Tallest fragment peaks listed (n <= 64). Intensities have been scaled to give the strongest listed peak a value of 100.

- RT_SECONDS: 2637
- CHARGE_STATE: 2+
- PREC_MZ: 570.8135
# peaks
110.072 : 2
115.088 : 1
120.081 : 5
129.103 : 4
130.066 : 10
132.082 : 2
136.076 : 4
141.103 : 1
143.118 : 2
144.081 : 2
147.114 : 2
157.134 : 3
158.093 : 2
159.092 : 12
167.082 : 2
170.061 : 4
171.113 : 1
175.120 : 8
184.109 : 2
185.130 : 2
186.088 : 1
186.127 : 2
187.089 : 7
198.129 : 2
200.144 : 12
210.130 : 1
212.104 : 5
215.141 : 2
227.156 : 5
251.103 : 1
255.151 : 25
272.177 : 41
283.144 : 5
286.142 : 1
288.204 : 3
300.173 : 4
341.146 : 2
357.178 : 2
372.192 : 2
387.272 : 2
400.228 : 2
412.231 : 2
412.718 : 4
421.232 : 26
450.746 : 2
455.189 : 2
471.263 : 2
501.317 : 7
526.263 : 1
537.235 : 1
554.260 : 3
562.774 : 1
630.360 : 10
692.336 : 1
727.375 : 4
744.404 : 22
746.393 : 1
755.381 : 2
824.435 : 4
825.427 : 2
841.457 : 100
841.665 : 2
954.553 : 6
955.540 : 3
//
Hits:
1. WLPNENVIR [99%]
Modified residues: none | Chemical formula: C52H81N15O14 | Monoisotopic mass: 1139.6087 Da | Precursor mass error: +3.2 ppm | Backbone bonds with an ion: 7 of 8 | Source protein: Dihydrolipoyllysine-residue acetyltransferase component of pyruvate dehydrogenase complex, mitochondrial (LAT1, P12695) | Protein positions: 329-337 | Taxon: Saccharomyces cerevisiae
Marked peaks:
158.093 → y1-NH3
159.092 → imm W
175.120 → y1
184.109 → internal PN-CO
212.104 → internal PN
272.177 → a2
288.204 → y2
300.173 → b2
341.146 → internal PNE
387.272 → y3
412.231 → y7-H2O^2+
412.718 → y7-NH3^2+
421.232 → y7^2+
455.189 → internal PNEN
501.317 → y4
554.260 → internal PNENV
630.360 → y5
727.375 → y6-NH3
744.404 → y6
824.435 → y7-NH3
841.457 → y7

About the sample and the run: The material is from Saccharomyces cerevisiae. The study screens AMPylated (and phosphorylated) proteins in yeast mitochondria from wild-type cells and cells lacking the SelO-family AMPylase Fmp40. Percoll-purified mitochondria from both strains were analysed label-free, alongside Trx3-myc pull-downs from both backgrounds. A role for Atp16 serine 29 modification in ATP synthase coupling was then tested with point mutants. Recorded for this sample: material: mitochondria; genotype: wild type; method: Orbitrap Exploris 480, DDA positive mode. Proteins were digested with trypsin. Tandem mass spectra were obtained by HCD.